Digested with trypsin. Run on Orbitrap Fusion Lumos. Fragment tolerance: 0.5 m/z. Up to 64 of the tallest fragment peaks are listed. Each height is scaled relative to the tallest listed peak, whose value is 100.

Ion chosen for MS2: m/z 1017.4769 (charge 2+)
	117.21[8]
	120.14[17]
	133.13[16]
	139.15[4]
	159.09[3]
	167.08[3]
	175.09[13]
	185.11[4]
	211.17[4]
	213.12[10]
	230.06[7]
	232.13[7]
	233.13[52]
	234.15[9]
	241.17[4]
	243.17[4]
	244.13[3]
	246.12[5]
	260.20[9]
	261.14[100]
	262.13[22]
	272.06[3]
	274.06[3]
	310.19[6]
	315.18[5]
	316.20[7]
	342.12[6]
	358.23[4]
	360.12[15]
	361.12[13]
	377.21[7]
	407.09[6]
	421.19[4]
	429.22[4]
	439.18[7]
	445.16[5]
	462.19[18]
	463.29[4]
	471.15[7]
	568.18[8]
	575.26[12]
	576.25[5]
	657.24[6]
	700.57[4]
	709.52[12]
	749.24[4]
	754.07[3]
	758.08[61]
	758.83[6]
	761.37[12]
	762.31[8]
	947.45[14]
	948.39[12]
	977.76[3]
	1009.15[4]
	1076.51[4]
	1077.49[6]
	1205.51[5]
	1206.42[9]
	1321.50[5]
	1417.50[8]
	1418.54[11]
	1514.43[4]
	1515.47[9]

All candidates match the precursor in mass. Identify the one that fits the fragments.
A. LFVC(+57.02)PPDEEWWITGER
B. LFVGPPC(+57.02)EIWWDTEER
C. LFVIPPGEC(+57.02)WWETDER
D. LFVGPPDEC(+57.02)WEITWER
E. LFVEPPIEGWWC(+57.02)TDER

A, i.e. LFVC(+57.02)PPDEEWWITGER. b and y ions with a match: 14 for A, 4 for B, 4 for C, 3 for D and 4 for E.

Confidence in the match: high, 99%
Matched peaks: 261.14 (b2), 758.08 (y12^2+), 233.13 (a2), 462.19 (y4), 120.14 (imm(F)), 360.12 (b3), 947.45 (y7), 175.09 (y1), 361.12 (y3), 575.26 (y5), 761.37 (y6), 709.52 (y11^2+), 1417.50 (y11), 342.12 (b3-H2O), 576.25 (y5 isotope), 1205.51 (y9), 445.16 (y4-NH3), 1076.51 (y8), 243.17 (b2-H2O), 463.29 (y4 isotope), 159.09 (imm(W))